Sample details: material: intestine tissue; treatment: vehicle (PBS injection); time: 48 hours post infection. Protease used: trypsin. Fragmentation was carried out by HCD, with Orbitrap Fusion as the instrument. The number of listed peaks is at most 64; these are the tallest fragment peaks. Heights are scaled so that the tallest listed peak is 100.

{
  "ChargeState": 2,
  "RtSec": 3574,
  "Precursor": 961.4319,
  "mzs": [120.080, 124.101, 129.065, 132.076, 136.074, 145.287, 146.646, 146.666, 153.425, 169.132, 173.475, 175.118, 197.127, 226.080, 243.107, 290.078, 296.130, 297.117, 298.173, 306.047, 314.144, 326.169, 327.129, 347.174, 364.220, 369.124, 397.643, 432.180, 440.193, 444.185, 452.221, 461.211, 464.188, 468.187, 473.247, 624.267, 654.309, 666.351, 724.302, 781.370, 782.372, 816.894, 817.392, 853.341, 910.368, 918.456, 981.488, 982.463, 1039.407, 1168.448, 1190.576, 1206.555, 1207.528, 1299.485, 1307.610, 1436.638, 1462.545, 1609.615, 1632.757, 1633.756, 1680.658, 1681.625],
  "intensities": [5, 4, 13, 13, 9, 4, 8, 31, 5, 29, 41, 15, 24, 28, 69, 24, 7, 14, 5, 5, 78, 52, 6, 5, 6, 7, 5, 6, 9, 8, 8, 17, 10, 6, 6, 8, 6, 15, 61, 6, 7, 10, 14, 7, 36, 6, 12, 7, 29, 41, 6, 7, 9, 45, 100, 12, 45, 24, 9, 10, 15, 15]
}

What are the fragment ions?
1307.610 y11, 326.169 int PVE, 290.078 b2, 666.351 y5, 175.118 y1, 817.392 y14^2+ isotope, 1436.638 y12, 981.488 y8, 816.894 y14^2+, 1633.756 y14 isotope, 136.074 imm. Y, 1632.757 y14, 452.221 y3, 369.124 b3-H2O, 781.370 y6, 468.187 b4-H2O, 654.309 y11^2+, 327.129 int PND

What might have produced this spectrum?
EC[Carbamidomethyl]PVEPNDTVDTLYNR
Estimated confidence: very strong
Other candidates: none
Further peaks fit a co-eluting peptide: NQAFYMEEGEPYC[Carbamidomethyl]ER, charge 2, m/z 961.89; its peaks: 243.107 b2, 314.144 b3, 461.211 b4, 464.188 y3, 624.267 b5, 724.302 y5, 853.341 y6, 910.368 y7, 1039.407 y8, 1168.448 y9, 1299.485 y10, 1462.545 y11, 1609.615 y12, 1680.658 y13